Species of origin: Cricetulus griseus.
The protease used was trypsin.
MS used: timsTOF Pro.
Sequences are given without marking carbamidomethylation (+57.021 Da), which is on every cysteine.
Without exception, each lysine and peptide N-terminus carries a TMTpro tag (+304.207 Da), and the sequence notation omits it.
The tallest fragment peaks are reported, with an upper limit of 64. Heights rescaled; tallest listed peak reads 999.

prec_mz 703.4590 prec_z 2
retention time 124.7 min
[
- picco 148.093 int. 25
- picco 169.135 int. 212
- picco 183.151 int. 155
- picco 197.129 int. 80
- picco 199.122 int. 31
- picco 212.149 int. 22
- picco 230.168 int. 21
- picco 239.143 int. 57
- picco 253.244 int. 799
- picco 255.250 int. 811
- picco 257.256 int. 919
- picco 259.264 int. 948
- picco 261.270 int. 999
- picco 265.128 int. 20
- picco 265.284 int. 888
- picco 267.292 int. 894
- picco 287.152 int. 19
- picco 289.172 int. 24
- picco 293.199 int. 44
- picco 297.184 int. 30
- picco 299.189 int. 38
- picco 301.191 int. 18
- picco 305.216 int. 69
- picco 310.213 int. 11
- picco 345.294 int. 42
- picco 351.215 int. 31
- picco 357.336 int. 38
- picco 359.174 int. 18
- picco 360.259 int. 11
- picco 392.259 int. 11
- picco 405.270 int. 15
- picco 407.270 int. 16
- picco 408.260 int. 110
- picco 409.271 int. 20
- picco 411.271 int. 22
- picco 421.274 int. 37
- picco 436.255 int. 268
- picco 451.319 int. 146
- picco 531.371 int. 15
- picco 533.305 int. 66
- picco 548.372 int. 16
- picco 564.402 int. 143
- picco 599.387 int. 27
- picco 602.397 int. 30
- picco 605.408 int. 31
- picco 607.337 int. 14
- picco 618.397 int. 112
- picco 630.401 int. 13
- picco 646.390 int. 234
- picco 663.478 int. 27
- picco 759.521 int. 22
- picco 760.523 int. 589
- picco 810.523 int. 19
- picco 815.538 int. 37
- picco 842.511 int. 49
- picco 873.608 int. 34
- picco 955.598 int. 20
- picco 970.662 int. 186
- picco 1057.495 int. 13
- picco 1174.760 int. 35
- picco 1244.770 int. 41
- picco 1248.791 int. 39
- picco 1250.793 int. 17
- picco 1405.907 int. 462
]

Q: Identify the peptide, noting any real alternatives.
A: MPIPVIK, near certain

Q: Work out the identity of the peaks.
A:
ion	m/z
y4+	760.523
precursor+	1405.907
b1+	436.255
b3+	646.390
y6+	970.662
y1+	451.319
y2+	564.402
a3+	618.397
a1+	408.260
tag ion	305.216
b2+	533.305
b5+	842.511
y5+	873.608
y3+	663.478
b6+	955.598

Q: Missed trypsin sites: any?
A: Missed sites: 0.

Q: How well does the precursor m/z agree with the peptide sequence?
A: By calculation the m/z is 703.4585, which means an error of +0.8 ppm.